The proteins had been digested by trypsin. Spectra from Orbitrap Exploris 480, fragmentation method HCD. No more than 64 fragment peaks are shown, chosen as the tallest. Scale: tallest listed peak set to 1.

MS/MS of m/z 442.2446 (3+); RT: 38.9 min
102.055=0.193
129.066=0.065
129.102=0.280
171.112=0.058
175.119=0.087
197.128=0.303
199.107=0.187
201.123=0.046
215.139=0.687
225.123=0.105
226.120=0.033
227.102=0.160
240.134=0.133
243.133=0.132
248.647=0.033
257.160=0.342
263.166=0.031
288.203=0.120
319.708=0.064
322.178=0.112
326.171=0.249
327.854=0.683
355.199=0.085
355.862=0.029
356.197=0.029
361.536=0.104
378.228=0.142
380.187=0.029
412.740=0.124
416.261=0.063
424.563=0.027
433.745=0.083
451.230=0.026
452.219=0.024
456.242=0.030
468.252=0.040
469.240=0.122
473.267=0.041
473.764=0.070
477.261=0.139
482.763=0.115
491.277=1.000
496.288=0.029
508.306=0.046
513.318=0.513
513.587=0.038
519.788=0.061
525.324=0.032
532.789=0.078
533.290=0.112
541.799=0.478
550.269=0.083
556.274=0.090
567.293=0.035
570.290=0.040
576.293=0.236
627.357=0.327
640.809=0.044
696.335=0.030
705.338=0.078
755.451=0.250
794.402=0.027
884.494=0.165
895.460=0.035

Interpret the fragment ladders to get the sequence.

Precursor: m/z 442.2446; charge: 3+; neutral mass: 1323.712 Da.

y fragments, read from the C-terminus, starting with one water and one proton (19.018):
y1 175.119: +156.101 = R
y2 288.203: +113.084 = L/I
y3 416.261: +128.058 = Q
y4 513.318: +97.057 = P
y5 627.357: +114.039 = N
y6 755.451: +128.094 = K
y7 884.494: +129.043 = E
How far from the last y ion to MH+? 440.23 = residues not identified by this step

The steps fix (440.23 Da)EKNPQLR, where a mass stands for residues that they leave open. Any L could be I.

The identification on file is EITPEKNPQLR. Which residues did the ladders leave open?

440.23 Da is EITP, whose residues add up to 440.227.
The whole peptide comes to 1323.715 Da, against 1323.712 measured.

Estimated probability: 99%
Ions assigned: 175.12 y1 | 288.20 y2 | 416.26 y3 | 513.32 y4 | 257.16 y4++ | 627.36 y5 | 755.45 y6 | 378.23 y6++ | 884.49 y7 | 491.28 y8++ | 327.85 y8+++ | 541.80 y9++ | 361.54 y9+++ | 243.13 b2 | 496.29 y4-NH3 | 248.65 y4-NH3++ | 433.75 y7-H2O++ | 482.76 y8-NH3++ | 533.29 y9-NH3++ | 225.12 b2-H2O | 326.17 b3-H2O | 794.40 b7-H2O | 567.29 b10-NH3++ | 102.06 a1 | 215.14 a2 | 171.11 int(TP-CO) | 199.11 int(TP) | 226.12 int(PQ) | 227.10 int(PE) | 355.20 int(PEK) | 456.24 int(TPEK) | 469.24 int(PEKN)